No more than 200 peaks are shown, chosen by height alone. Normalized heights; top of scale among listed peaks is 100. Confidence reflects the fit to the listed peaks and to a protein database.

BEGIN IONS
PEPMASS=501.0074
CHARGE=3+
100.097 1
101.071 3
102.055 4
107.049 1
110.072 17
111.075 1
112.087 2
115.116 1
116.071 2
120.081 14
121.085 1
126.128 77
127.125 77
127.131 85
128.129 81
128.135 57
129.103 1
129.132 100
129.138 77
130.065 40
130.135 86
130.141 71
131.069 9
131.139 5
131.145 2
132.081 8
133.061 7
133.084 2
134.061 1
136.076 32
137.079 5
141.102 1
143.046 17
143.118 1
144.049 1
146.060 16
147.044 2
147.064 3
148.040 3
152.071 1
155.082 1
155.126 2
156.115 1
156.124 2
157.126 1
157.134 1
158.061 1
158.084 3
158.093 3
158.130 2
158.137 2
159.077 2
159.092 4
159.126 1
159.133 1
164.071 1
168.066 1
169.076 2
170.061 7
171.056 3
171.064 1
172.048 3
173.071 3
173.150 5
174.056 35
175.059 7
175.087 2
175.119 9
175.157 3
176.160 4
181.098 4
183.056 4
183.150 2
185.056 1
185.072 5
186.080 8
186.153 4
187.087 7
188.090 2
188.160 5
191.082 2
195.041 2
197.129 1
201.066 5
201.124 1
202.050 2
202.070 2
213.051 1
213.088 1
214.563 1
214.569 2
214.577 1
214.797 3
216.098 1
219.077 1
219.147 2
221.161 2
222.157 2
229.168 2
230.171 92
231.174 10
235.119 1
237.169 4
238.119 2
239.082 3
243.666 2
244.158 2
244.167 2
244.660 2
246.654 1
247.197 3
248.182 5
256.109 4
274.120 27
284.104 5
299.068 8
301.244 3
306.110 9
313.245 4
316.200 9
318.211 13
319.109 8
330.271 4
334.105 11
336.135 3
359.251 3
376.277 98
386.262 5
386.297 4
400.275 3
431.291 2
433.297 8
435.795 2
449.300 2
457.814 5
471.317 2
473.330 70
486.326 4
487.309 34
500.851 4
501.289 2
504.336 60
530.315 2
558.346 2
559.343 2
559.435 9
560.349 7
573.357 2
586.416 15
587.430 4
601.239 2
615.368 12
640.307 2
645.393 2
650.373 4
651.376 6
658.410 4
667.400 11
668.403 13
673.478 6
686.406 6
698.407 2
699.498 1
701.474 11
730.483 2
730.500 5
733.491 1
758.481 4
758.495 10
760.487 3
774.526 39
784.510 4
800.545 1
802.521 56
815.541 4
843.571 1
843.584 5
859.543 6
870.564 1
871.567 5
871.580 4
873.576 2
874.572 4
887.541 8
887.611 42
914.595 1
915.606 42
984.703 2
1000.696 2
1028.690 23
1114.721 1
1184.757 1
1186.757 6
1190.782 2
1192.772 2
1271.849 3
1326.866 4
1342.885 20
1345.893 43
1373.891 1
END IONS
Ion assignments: 376.277 y1, 473.330 y2, 237.169 y2++, 586.416 y3, 699.498 y4, 800.545 y5, 914.595 y6, 587.430 b1, 701.474 b2, 802.521 b3, 915.606 b4, 1028.690 b5, 359.251 y1-NH3, 784.510 b3-H2O, 449.300 b4-H2O++, 559.435 a1, 673.478 a2, 774.526 a3, 887.611 a4, 1000.696 a5, 230.171 cleaved tag, 126.128 reporter ion, 127.125 reporter ion, 127.131 reporter ion, 128.129 reporter ion, 128.135 reporter ion, 129.132 reporter ion, 129.138 reporter ion, 130.135 reporter ion, 130.141 reporter ion, 131.139 reporter ion, 131.145 reporter ion, 231.174 cleaved tag 13C
What it could be:
- [+229.1629]-K[+229.1629]NTILPK[+229.1629]	99%
PTMs: a TMT 6/10/11-plex tag on the N-terminus, a TMT 6/10/11-plex tag on K1 and a TMT 6/10/11-plex tag on K7
Molecular formula: C61[13C]12H128N13[15N]3O16
Backbone bonds with an ion: 6 of 6
From protein: Small ribosomal subunit protein uS14m (MRPS14, O60783)
Protein positions: 59-65
Organism: Homo sapiens

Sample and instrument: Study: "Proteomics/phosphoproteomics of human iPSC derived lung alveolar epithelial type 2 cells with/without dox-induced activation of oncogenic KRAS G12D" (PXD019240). The biological source of the sample is Homo sapiens. Protein cleavage by trypsin. Spectra from Q Exactive HF-X. Fragment m/z values are singly charged equivalents where a charge could be assigned, and as recorded otherwise.